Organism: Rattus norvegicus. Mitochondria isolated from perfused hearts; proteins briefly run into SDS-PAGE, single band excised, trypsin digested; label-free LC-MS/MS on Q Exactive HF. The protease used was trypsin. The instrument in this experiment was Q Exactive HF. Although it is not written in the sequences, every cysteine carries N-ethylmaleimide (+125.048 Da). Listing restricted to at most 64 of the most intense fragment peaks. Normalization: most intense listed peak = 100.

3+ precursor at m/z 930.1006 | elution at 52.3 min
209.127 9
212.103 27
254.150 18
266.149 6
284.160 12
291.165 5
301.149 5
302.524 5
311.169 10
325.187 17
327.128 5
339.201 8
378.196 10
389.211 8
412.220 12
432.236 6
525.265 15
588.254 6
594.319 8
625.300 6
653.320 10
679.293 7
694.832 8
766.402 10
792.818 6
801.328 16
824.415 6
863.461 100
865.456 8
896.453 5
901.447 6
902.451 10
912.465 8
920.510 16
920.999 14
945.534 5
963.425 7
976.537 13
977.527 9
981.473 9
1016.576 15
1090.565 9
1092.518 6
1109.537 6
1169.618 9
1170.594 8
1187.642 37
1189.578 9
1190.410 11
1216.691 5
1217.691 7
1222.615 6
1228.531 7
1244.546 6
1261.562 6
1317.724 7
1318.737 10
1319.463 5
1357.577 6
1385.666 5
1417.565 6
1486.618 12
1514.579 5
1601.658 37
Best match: SPVQSADREEEEEDPNLPIQFSGSK
Confidence: near certain, 99%
Other possibilities: none
Chemical formula: C117H182N32O47; Precursor mass error: -1.3 ppm; Cleavages seen: 13 of 24; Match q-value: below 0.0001; Observed mass: 2787.280 Da; Stretches of unproven order: S1-V3, S5-E11, P15-N16, G23-K25
Peak labels:
internal-PN 212.103
b3-H2O 266.149
b3 284.160
y3 291.165
internal-PVQ 325.187
internal-DPN 327.128
internal-PIQ 339.201
y4 378.196
b4 412.220
y8++ 432.236
y5 525.265
y11++ 594.319
y6 653.320
b12++ 679.293
y7 766.402
b14-NH3++ 792.818
b14++ 801.328
y8 863.461
b17++ 963.425
y9 976.537
y11-H2O 1169.618
y11-NH3 1170.594
y11 1187.642
b11 1228.531
y22-NH3++ 1244.546
b12 1357.577
b13 1486.618
b14 1601.658